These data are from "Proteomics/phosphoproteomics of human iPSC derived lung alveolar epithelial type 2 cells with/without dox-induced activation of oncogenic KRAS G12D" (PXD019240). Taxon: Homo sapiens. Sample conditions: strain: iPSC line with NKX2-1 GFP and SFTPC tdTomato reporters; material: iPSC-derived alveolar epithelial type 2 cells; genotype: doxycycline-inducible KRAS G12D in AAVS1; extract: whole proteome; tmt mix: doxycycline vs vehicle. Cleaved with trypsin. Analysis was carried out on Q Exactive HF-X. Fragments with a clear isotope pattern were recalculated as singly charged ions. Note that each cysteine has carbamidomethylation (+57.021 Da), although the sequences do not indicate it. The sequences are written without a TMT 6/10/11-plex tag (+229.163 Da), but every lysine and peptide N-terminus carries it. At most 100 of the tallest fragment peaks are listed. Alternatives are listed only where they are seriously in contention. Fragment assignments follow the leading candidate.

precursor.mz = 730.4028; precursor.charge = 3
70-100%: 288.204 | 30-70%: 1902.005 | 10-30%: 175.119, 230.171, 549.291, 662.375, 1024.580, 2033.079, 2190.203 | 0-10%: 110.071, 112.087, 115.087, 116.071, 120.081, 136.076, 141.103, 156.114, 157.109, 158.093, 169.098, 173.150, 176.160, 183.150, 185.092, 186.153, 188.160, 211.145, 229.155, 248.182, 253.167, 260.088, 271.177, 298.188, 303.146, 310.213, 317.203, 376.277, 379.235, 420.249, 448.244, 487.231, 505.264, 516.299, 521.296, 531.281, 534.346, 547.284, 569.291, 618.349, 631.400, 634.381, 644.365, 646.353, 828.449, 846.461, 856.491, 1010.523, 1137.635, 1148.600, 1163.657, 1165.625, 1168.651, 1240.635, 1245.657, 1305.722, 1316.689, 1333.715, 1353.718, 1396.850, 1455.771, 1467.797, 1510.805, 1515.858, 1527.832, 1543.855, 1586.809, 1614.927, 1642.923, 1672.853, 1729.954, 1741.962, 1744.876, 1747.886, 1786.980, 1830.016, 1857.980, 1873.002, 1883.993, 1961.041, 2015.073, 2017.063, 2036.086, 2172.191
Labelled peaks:
y1 175.119
y2 288.204
y5 547.284
y6 646.353
y8 856.491
y10 1024.580
y14 1527.832
y16 1741.962
y17 1873.002
b1 317.203
b2 448.244
b3 549.291
b4 662.375
b6 846.461
b8 1165.625
b10 1333.715
b12 1543.855
b13 1642.923
b14 1729.954
b15 1786.980
b16 1902.005
b17 2015.073
y1-H2O 157.109
y1-NH3 158.093
y2-NH3 271.177
y11-NH3 1163.657
y14-NH3 1510.805
b3-H2O 531.281
b4-H2O 644.365
b6-H2O 828.449
b8-NH3 1148.600
b9-NH3 1245.657
b10-NH3 1316.689
b16-H2O 1883.993
a2 420.249
a3 521.296
a4 634.381
a8 1137.635
a10 1305.722
a12 1515.858
a13 1614.927
internal-PA-CO 141.103
internal-PA 169.098
internal-LP-CO 183.150
internal-PS 185.092
internal-LP 211.145
internal-SGD 260.088
internal-PLV 310.213
internal-PAPL 379.235
internal-PLVSGD 569.291
imm(R-NH3) 112.087
imm(Y) 136.076
tag ion 230.171
Peptide candidates:
1. SMTLPSYRPAPLVSGDLR 99%
Mods: only the fixed ones
Formula: C94[13C]4H162N25[15N]O28S
Explained intensity: 74%
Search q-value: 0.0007
Protein match: Rab11 family-interacting protein 1 (RAB11FIP1, Q6WKZ4)
Observed mass: 2188.187 Da
Residues whose order the peaks leave open: P5-S6, Y7-R8, P9-A10, P11-L12